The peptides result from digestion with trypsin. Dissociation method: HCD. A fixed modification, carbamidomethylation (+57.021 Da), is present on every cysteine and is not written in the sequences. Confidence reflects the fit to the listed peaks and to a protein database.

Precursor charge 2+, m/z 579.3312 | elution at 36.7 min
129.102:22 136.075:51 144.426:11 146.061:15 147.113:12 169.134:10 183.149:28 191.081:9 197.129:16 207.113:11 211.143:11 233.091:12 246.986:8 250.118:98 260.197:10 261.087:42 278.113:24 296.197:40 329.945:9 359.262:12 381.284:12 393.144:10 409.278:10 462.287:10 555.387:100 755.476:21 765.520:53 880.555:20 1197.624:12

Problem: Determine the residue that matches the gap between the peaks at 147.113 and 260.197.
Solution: The interval measures 113.084 and matches leucine or isoleucine (L/I), residue mass 113.084.

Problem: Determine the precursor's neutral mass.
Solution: (m/z − 1.00728) × 2 = 1156.648 Da.

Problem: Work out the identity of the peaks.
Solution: 147.11 y1, 260.20 y2, 359.26 y3, 555.39 y5, 765.52 y7, 880.56 y8, 278.11 b2, 393.14 b3, 129.10 y1-H2O, 261.09 b2-NH3, 250.12 a2, 169.13 internal PV-CO, 183.15 internal PI-CO, 197.13 internal PV, 211.14 internal PI, 296.20 internal PVV, 136.08 imm. Y

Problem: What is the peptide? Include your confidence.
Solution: NYDPIPVVLK
How sure: 0.99

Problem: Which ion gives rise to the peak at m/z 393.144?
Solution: m/z 393.144: b3, the first 3 residues (NYD), charge 1+.

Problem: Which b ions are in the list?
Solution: b2 and b3.

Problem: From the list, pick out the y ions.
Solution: y1, y2, y3, y5, y7 and y8.

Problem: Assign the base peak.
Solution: At m/z 555.387: y5, corresponding to the last 5 residues (PVVLK), charge 1+.